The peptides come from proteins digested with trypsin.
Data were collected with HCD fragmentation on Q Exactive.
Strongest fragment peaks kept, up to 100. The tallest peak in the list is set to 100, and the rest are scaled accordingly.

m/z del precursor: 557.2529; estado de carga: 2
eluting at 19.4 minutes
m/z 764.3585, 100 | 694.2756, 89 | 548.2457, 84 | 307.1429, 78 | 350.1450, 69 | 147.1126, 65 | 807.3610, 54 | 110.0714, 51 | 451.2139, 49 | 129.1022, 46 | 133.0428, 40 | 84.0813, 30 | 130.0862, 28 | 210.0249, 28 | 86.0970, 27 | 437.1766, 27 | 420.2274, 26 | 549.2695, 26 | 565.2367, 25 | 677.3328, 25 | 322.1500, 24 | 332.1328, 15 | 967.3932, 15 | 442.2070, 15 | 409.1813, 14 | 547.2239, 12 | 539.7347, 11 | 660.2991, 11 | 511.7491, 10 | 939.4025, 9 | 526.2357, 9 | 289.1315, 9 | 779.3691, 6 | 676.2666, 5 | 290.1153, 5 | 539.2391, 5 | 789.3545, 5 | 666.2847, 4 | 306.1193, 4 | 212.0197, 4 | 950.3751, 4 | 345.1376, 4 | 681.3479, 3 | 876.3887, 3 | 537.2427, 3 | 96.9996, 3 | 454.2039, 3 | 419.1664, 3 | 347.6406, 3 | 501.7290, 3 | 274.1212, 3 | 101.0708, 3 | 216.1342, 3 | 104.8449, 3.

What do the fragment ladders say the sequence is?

A precursor at m/z 557.2529 with charge 2+ means a neutral mass of 1112.491 Da.

y series, read from the C-terminus, beginning at water plus a proton (19.018):
y1 147.1126: +128.0948 = K
y2 307.1429: +160.0303 = C(+57.02)
y3 420.2274: +113.0845 = L/I
y4 549.2695: +129.0421 = E
y5 677.3328: +128.0633 = Q
y6 764.3585: +87.0257 = S
End of the y ladder to MH+: 349.14 = a gap that could be W + Y

b ions: N-terminus first, starting mass one proton (1.007):
b? 350.1450: +349.1377 = a gap that could be W + Y
b? 437.1766: +87.0316 = S
b? 565.2367: +128.0601 = Q
b? 694.2756: +129.0389 = E
b? 807.3610: +113.0854 = L/I
b? 967.3932: +160.0322 = C(+57.02)
Delta mass, final b ion to full peptide (MH+ minus water): 128.09 = K

So far the sequence reads (349.1377 Da)SQELC[Carbamidomethyl]K, with masses in place of the unread parts. Each L may be isoleucine.

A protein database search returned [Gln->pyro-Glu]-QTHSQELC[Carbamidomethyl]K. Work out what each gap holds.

The gap of 349.1377 is [Gln->pyro-Glu]-QTH, calculated 349.139.
Whole peptide: calculated 1112.492 Da, measured 1112.491.

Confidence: near certain
Fragment assignments:
ion	m/z
imm. K-NH3	84.0813
imm. L/I	86.0970
imm. Q	101.0708
imm. H	110.0714
y1-H2O	129.1022
y1-NH3	130.0862
imm. C(cam)	133.0428
y1	147.1126
LC[Carbamidomethyl] internal	274.1212
y2-H2O	289.1315
y2-NH3	290.1153
y2	307.1429
a3	322.1500
b3-H2O	332.1328
SQE internal	345.1376
b6^2+	347.6406
b3	350.1450
a4	409.1813
b4-H2O	419.1664
y3	420.2274
b4	437.1766
y7-H2O^2+	442.2070
y7^2+	451.2139
THSQ internal	454.2039
a5	537.2427
b5-H2O	547.2239
precursor-H2O^2+	548.2457
y4	549.2695
b5	565.2367
y5-NH3	660.2991
a6	666.2847
b6-H2O	676.2666
y5	677.3328
b6	694.2756
y6	764.3585
a7	779.3691
b7-H2O	789.3545
b7	807.3610
a8	939.4025
b8	967.3932